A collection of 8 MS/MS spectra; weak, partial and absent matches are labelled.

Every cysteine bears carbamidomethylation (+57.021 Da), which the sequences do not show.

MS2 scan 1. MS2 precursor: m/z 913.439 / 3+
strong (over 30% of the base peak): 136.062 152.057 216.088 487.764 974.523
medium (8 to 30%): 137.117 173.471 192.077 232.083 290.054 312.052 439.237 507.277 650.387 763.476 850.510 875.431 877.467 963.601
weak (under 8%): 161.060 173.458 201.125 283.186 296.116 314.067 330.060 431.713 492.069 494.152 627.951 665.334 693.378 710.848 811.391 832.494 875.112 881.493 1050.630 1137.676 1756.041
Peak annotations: no ion series assigned
Proposed sequence: no reliable match
Precursor neutral mass: 2737.295 Da

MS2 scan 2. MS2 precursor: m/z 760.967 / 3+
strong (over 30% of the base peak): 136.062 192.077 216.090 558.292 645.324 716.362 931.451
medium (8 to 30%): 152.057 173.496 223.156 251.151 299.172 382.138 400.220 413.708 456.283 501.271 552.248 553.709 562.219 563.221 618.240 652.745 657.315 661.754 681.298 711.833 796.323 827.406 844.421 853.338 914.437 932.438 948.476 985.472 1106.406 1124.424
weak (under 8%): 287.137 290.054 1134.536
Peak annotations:
299.172 y3 +GGR(+10)
400.220 y4 +T
501.271 y5 +T
558.292 y6 +G
645.324 y7 +S
716.362 y8 +A
844.421 y9 +Q
931.451 y10 +S
251.151 b2 +HL
552.248 b5 +DGE
681.298 b6 +E
796.323 b7 +D
853.338 b8 +G
827.406 y9-NH3
413.708 y9-H2O²⁺
914.437 y10-NH3
1124.424 b11-H3PO4
223.156 a2
287.137 internal-SQA
Proposed sequence: HLDGEEDGSS(ph)DQSQASGTTGGR(+10) 0.50; else HLDGEEDGS(ph)SDQSQASGTTGGR(+10) 0.45
Species: Homo sapiens
Precursor neutral mass: 2279.879 Da

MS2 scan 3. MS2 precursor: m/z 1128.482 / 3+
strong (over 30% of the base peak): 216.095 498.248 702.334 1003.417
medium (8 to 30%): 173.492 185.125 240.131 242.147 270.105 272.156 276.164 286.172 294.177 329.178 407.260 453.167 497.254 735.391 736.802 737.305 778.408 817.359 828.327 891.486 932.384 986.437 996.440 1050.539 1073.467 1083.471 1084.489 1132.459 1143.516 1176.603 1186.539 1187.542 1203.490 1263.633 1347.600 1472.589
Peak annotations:
185.125 y1 +R(+10)
272.156 y2 +S
498.248 y4 +PE
702.334 y6 +GF
817.359 y7 +D
932.384 y8 +D
1003.417 y9 +A
1132.459 y10 +E
1203.490 y11 +A
1472.589 y14 +PGD
736.802 y14²⁺
216.095 b2 +SQ
329.178 b3 +L
778.408 b7
891.486 b8 +I
1176.603 b11 +GLD
1263.633 b12 +S
828.327 y17-H3PO4²⁺
242.147 internal-QL
270.105 internal-PGD
737.305 y14²⁺ 13C
Proposed sequence: SQLQALHIGLDSS(ph)SIGS(ph)GPGDAEADDGFPESR(+10) 0.30; else SQLQALHIGLDSSS(ph)IGS(ph)GPGDAEADDGFPESR(+10) 0.30; else SQLQALHIGLDSS(ph)S(ph)IGSGPGDAEADDGFPESR(+10) 0.15; else SQLQALHIGLDS(ph)SSIGS(ph)GPGDAEADDGFPESR(+10) 0.10
Species: Homo sapiens
Precursor neutral mass: 3382.424 Da

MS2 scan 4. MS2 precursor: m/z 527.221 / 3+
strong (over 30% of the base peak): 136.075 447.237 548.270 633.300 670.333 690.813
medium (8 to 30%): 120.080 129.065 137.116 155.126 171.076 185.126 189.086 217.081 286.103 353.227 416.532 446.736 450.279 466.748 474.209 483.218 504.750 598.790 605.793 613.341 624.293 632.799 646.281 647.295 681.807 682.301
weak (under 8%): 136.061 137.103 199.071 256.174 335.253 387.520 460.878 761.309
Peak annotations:
185.126 y1 +R(+10)
670.333 y5
447.237 y7²⁺ +GR(+10)
504.750 y8²⁺ +D
548.270 y9²⁺ +S
598.790 y10²⁺ +T
217.081 b2 +TD
633.300 y11-H3PO4²⁺
690.813 y12-H3PO4²⁺
199.071 b2-H2O
286.103 b3-H3PO4
189.086 a2
Proposed sequence: TDS(ph)TSDGR(+10)PAWMR(+10) 0.98
Molecular formula: C48[13C]12H95N12[15N]8O25PS
Theoretical neutral mass: 1578.6401 Da
Species: Homo sapiens
Precursor neutral mass: 1578.641 Da

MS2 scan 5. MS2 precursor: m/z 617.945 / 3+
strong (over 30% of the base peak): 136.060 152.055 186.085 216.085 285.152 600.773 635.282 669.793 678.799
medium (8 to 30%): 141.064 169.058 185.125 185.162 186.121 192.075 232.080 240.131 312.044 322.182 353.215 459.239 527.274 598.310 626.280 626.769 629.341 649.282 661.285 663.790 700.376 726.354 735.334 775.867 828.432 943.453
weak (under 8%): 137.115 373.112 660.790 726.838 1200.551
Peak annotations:
185.125 y1 +R(+10)
322.182 y2 +H
459.239 y3 +H
629.341 y5 +GL
700.376 y6 +A
828.432 y7 +Q
943.453 y8 +D
600.773 y10²⁺ +PC
186.085 b2 +AN
285.152 b3 +V
635.282 y11-H3PO4²⁺
678.799 y12-H3PO4²⁺
735.334 y13-H3PO4²⁺
169.058 b2-NH3
373.112 internal-PCD
Proposed sequence: ANVLSS(ph)PCDQAGLHHR(+10) 0.95
Molecular formula: C66[13C]6H117N22[15N]4O27PS
Theoretical neutral mass: 1850.8122 Da
Species: Homo sapiens
Precursor neutral mass: 1850.813 Da

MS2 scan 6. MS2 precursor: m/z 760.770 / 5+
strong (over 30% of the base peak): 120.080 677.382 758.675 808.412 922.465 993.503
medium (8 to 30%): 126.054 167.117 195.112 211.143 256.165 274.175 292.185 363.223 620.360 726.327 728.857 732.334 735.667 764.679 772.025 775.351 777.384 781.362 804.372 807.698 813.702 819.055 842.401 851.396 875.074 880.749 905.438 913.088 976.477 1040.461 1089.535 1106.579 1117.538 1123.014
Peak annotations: no ion series assigned
Proposed sequence: not identified
Precursor neutral mass: 3798.814 Da

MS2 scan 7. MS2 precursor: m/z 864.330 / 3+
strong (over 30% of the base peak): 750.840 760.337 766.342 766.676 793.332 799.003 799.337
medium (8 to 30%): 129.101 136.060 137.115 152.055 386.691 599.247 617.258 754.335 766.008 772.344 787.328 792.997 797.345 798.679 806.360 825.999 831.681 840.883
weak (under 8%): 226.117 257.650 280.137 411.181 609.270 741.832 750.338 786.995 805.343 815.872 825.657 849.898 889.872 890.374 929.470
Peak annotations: no ion series assigned
Proposed sequence: unassigned
Precursor neutral mass: 2589.968 Da

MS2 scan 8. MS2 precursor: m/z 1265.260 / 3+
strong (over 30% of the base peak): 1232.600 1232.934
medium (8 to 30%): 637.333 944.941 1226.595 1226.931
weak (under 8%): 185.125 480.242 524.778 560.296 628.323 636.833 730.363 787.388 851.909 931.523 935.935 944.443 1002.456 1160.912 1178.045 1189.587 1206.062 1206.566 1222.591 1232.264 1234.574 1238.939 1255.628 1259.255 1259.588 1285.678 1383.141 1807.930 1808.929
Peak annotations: no ion series assigned
Proposed sequence: unassigned
Precursor neutral mass: 3792.758 Da

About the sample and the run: Sample species: Homo sapiens. Data were collected on Orbitrap Fusion.